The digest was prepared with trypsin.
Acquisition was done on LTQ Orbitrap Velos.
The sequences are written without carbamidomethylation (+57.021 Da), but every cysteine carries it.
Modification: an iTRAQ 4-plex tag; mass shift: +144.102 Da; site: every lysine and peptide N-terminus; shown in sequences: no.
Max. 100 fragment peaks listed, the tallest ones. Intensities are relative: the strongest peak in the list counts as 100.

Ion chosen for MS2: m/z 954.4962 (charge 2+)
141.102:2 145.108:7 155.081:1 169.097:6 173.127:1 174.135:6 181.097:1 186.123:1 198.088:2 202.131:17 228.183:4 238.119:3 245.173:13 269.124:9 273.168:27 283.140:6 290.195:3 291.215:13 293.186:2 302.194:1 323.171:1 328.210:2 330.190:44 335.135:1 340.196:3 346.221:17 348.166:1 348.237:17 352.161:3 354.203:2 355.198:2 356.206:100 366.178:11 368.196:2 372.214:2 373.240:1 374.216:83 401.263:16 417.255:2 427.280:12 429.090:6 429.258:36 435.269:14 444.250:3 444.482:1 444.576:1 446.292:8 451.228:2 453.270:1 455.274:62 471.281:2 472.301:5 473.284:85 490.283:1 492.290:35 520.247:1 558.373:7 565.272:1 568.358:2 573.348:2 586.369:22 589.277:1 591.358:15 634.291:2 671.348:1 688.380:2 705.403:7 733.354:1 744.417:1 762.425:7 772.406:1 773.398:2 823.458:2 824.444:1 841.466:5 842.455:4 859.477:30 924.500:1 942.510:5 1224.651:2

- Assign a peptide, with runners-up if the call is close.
  1) GATVLPANT[Phospho]PGNVGSGK (99%)

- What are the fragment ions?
  b3-H2O at 356.206, b4 at 473.284, b3 at 374.216, b4-H2O at 455.274, y4 at 492.290, y8 at 859.477, b2 at 273.168, b5 at 586.369, y2 at 348.237, a3 at 346.221, b1 at 202.131, y5 at 591.358, y3 at 435.269, y1 at 291.215, a2 at 245.173, int. PGN at 269.124, y6 at 705.403, cleaved tag at 145.108, a5 at 558.373, y7 at 762.425, int. PAN at 283.140, int. PA at 169.097, a1 at 174.135, y8-H2O at 841.466, y9-H3PO4 at 942.510, y8-NH3 at 842.455, b5-H2O at 568.358, y5-H2O at 573.348, int. PA-CO at 141.102, int. PGNV at 368.196, y6-NH3 at 688.380, y12-H3PO4 at 1224.651, y3-H2O at 417.255, y7-H2O at 744.417, int. PG at 155.081

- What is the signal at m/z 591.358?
  The ion at m/z 591.358 is y5, corresponding to the last 5 residues (VGSGK), charge 1+.

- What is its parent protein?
  Oxysterol-binding protein 1 (OSBP, P22059), residues 324 to 340.

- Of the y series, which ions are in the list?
  y1, y2, y3, y4, y5, y6, y7 and y8.

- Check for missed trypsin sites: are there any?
  None were missed.